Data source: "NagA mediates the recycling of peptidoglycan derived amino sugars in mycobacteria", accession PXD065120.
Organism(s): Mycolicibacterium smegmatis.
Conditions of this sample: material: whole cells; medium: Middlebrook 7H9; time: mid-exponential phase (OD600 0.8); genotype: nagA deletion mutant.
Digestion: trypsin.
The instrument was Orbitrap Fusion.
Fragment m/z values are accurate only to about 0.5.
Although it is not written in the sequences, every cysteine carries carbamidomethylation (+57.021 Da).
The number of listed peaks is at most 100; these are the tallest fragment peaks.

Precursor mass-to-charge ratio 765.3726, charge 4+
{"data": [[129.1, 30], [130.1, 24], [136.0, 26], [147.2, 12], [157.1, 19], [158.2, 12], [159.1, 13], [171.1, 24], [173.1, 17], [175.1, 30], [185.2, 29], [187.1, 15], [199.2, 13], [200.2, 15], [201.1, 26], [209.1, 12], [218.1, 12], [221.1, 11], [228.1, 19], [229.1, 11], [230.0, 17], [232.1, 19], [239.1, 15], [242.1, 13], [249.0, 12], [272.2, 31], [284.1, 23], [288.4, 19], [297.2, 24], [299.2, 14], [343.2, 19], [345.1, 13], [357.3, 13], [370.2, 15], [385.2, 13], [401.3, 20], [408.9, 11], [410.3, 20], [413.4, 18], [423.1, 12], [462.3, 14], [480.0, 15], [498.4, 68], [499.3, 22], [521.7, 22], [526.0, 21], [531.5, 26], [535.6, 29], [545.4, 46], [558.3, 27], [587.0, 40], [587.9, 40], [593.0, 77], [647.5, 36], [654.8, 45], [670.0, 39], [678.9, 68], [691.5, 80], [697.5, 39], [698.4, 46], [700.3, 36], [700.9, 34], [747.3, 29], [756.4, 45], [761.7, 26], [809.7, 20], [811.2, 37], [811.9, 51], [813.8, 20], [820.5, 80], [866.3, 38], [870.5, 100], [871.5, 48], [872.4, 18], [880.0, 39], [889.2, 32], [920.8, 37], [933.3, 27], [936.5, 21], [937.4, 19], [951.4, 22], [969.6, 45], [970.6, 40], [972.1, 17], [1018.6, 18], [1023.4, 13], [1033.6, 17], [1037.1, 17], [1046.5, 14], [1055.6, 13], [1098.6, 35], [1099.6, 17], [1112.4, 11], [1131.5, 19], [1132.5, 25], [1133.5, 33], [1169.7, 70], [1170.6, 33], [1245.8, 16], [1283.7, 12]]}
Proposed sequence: EGGVLHAATDHMGYAEHIAEVGDAEPLLR, very strong
Mass error: -0.0 ppm | Bond coverage: 15 of 28 | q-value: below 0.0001 | Taxon: Mycolicibacterium smegmatis
Labelled peaks: y1 +R 175.1 | y3 +LL 401.3 | y4 +P 498.4 | y6 +AE 698.4 | y8 +GD 870.5 | y9 +V 969.6 | y10 +E 1098.6 | y11 +A 1169.7 | y17++ 920.8 | b2 +EG 187.1 | b4 +GV 343.2 | b6++ +LH 297.2 | b10 951.4 | b16++ 820.5 | b17++ +H 889.2 | b17+++ 593.0 | y1-H2O 157.1 | b17-H2O++ 880.0 | b18-H2O++ 936.5 | b19-H2O++ 972.1 | a2 159.1 | immonium Y 136.0 | y4 iso1 499.3 | y8 iso1 871.5 | y10 iso1 1099.6 | y11 iso1 1170.6